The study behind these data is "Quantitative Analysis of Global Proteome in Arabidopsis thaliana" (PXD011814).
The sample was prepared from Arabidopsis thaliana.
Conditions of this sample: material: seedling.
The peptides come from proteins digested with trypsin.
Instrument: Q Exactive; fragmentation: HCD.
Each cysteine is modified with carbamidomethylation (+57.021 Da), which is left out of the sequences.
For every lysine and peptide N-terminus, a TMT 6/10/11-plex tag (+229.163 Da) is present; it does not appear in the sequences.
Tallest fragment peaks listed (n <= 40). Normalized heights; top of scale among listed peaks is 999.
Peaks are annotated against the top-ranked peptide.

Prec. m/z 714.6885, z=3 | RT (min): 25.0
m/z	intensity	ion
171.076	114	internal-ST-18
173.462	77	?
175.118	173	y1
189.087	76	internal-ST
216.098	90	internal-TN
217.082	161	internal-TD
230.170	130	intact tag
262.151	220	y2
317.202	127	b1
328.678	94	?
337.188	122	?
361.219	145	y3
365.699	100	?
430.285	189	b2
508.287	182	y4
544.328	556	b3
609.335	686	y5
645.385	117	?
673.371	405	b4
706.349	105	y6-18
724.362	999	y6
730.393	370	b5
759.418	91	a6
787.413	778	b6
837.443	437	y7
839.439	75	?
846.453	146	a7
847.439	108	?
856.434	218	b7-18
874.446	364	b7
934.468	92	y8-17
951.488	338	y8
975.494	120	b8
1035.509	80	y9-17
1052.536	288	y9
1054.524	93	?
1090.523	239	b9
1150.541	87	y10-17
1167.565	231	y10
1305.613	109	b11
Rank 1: SLNEGGSTDTNIDTFVSR, probability 0.99
Mods: only the fixed ones; Theoretical neutral mass: 2141.0439 Da; Share of listed intensity explained: 91%; Bonds covered: 17 of 17; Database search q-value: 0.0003; Order not fixed by the main ion series: none